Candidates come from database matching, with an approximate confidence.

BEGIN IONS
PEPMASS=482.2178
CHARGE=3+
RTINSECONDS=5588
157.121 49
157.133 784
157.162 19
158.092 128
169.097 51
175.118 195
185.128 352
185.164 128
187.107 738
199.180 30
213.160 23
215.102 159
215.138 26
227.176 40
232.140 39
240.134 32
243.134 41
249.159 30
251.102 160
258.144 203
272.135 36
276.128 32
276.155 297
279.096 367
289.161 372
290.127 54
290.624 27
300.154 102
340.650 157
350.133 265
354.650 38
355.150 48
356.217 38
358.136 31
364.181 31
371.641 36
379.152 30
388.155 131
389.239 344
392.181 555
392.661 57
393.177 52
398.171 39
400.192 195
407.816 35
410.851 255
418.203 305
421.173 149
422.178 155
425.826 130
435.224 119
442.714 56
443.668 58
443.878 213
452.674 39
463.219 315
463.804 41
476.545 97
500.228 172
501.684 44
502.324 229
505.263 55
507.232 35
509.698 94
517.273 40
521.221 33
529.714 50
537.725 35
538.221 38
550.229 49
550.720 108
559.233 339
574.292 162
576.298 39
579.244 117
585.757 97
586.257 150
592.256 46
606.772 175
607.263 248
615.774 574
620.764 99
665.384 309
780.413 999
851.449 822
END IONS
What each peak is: y1 = 175.118, y2 = 232.140, y3 = 289.161, y4 = 418.203, y5 = 517.273, y6 = 574.292, y8++ = 452.674, y9++ = 509.698, y10++ = 559.233, y11++ = 615.774, y11+++ = 410.851, y12+++ = 443.878, b2 = 215.102, y1-NH3 = 158.092, y3-NH3 = 272.135, y4-H2O = 400.192, y8-H2O++ = 443.668, y10-H2O++ = 550.229, y10-NH3++ = 550.720, y11-H2O++ = 606.772, y11-NH3++ = 607.263, a2 = 187.107, precursor-NH3+++ = 476.545
Putative IDs:
1) DVLVNEYGVEGGR, carrying a calcium ion in place of two protons (+37.947 Da) at an undetermined site [90%]
From protein: Outer membrane porin F (oprF, P13794)
Measured neutral mass: 1443.632 Da

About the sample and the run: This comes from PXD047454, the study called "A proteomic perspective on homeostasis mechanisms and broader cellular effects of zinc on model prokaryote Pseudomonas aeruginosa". organism=Pseudomonas aeruginosa PAO1. Sample details: material: cells; medium: M9 minimal medium; time: 16 h (mid-log phase). Enzyme used for proteolysis: trypsin. The data come from Q Exactive.